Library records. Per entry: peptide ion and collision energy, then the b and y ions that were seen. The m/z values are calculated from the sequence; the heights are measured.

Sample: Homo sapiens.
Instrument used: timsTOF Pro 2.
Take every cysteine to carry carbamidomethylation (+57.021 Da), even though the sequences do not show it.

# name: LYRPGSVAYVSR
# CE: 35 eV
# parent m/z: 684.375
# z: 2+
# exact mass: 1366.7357
433.256 [77.9] = b3
781.420 [39.5] = y7
838.442 [41.0] = y8
935.495 [100.0] = y9
1106.599 [12.2] = b10
1193.631 [14.4] = b11

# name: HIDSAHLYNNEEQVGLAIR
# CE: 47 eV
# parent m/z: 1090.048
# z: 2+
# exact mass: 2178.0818
359.240 [100.0] = y3
366.177 [88.1] = b3
524.246 [77.6] = b5
529.346 [65.7] = y5
628.414 [56.0] = y6
661.305 [57.3] = b6
774.389 [46.9] = b7
885.515 [66.5] = y8
937.453 [56.0] = b8
1014.558 [21.7] = y9
1128.601 [15.4] = y10
1242.644 [78.3] = y11
1405.707 [72.0] = y12
1518.791 [62.3] = y13

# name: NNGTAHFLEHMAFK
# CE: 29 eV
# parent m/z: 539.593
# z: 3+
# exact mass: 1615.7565
286.115 [84.0] = b3
365.218 [58.3] = y3
438.226 [48.5] = y7^2
496.259 [69.1] = y4
511.760 [87.6] = y8^2
580.289 [95.4] = y9^2
615.808 [80.4] = y10^2
694.843 [44.3] = y12^2
751.864 [61.9] = y13^2
762.360 [41.2] = y6
875.444 [100.0] = y7
1022.513 [49.5] = y8

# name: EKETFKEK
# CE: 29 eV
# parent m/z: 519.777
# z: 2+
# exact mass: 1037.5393
387.187 [36.5] = b3
488.235 [25.6] = b4
551.319 [21.8] = y4
652.366 [63.2] = y5
763.398 [16.7] = b6
781.409 [100.0] = y6

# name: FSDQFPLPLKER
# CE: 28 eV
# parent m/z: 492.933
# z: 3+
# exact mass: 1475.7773
304.162 [77.2] = y2
426.769 [70.6] = y7^2
478.193 [42.0] = b4
500.303 [69.2] = y8^2
545.341 [78.6] = y4
621.846 [53.6] = y10^2
625.262 [41.1] = b5
642.393 [57.6] = y5
665.362 [63.4] = y11^2
755.477 [27.7] = y6
835.398 [100.0] = b7
852.530 [49.6] = y7
999.599 [17.0] = y8

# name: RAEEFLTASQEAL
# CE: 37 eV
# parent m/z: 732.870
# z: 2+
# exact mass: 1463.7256
460.240 [23.6] = y4
486.231 [100.0] = b4
547.272 [33.0] = y5
618.309 [46.4] = y6
633.299 [50.9] = b5
719.357 [41.9] = y7
746.383 [98.9] = b6
832.441 [48.3] = y8
847.431 [46.8] = b7
918.468 [94.0] = b8
1005.500 [41.6] = b9
1133.559 [52.8] = b10
1262.601 [13.9] = b11
1308.632 [28.8] = y12
1333.638 [27.0] = b12

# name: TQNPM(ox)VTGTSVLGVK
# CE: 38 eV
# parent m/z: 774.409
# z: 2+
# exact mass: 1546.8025
230.114 [23.9] = b2
303.203 [54.5] = y3
344.156 [93.8] = b3
441.209 [100.0] = b4
588.245 [32.4] = b5
687.313 [72.2] = b6
703.435 [42.6] = y7
760.456 [45.5] = y8
861.504 [71.6] = y9
960.572 [43.2] = y10
1204.661 [44.3] = y12
1318.703 [68.8] = y13

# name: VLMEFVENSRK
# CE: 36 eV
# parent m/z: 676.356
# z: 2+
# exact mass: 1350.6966
303.214 [52.3] = y2
390.246 [68.1] = y3
473.243 [54.4] = b4
504.289 [64.4] = y4
620.311 [63.3] = b5
633.331 [92.1] = y5
732.400 [100.0] = y6
879.468 [45.0] = y7
1008.511 [70.2] = y8
1139.551 [83.3] = y9
1252.635 [37.2] = y10

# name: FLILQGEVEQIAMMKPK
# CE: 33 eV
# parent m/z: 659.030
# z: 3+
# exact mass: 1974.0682
261.160 [57.1] = b2
374.244 [41.0] = b3
487.328 [29.1] = b4
538.286 [50.7] = y9^2
634.341 [100.0] = y5
680.852 [86.2] = y12^2
705.379 [71.3] = y6
744.881 [49.2] = y13^2
801.423 [67.2] = y14^2
818.463 [33.6] = y7
857.965 [77.2] = y15^2
900.519 [32.8] = b8
946.521 [8.6] = y8
1029.562 [23.1] = b9
1075.564 [41.4] = y9
1174.632 [32.8] = y10
1360.696 [28.4] = y12